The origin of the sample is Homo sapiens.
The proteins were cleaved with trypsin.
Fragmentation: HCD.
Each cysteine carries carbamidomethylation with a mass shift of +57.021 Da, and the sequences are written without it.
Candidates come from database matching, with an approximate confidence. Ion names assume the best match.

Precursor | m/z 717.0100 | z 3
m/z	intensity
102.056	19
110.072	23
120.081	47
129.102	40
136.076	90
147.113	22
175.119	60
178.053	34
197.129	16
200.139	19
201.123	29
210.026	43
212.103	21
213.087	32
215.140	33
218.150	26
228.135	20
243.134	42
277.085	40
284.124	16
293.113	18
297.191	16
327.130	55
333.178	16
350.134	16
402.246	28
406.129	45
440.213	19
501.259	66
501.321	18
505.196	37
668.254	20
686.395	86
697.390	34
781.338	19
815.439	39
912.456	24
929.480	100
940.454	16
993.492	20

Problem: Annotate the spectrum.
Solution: 175.119 (y1) | 402.246 (y3) | 501.321 (y4) | 686.395 (y6) | 815.439 (y7) | 929.480 (y8) | 277.085 (b2) | 406.129 (b3) | 505.196 (b4) | 668.254 (b5) | 781.338 (b6) | 912.456 (y8-NH3) | 213.087 (b2-CH4SO) | 200.139 (internal NI-CO) | 228.135 (internal NI) | 327.130 (internal PDN) | 440.213 (internal LPDN) | 102.056 (imm E) | 136.076 (imm Y)

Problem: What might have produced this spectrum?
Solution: M[+15.9949]EEVYLPDNINEGQVQVR (confident, 99%)

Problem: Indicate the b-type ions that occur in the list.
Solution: b2, b3, b4, b5 and b6.